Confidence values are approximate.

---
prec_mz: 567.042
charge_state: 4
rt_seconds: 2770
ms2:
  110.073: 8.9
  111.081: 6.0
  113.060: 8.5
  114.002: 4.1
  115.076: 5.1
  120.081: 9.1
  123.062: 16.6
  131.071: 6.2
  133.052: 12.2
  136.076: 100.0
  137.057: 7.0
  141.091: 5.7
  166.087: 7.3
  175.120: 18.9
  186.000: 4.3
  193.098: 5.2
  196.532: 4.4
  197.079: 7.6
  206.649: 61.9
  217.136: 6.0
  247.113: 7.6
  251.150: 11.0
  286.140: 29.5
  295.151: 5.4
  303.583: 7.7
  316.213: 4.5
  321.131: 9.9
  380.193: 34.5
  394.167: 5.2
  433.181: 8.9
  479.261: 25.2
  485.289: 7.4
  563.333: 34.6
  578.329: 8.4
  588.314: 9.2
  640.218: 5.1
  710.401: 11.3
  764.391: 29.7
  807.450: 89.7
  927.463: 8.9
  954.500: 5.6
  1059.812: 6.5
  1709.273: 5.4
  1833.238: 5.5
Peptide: IHEVVEGYVADVM[Oxidation]PFGAFIR (very strong, 99%)
Bonds covered: 11 of 19
Protein: DNA-directed RNA polymerase subunit Rpo7 (rpo7, Q8U439)
Organism: Pyrococcus furiosus
Precursor neutral mass: 2264.139 Da
Ions assigned: 136.08 is Imm-Y, 807.45 is y7, 563.33 is y5, 380.19 is b3, 764.39 is b7, 286.14 is internal VEG, 479.26 is b4, 175.12 is y1, 710.40 is y6, 251.15 is b2, 120.08 is Imm-F, 927.46 is b8, 110.07 is Imm-H, 578.33 is b5, 247.11 is internal VM[Oxidation], 954.50 is y8

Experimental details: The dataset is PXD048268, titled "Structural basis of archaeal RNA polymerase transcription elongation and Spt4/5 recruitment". Species sampled: Pyrococcus furiosus. Sample details: material: His-tag affinity eluate from cell lysate; genotype: His-tagged rpoD (RNA polymerase subunit D); treatment: pulldown bait: His-tagged RNA polymerase; time: 12 hours growth; medium: half-strength SME with yeast extract, peptone, pyruvate; setting: 95 °C, anaerobic. The protein sample was treated with trypsin for digestion. Acquisition was done on Q Exactive HF.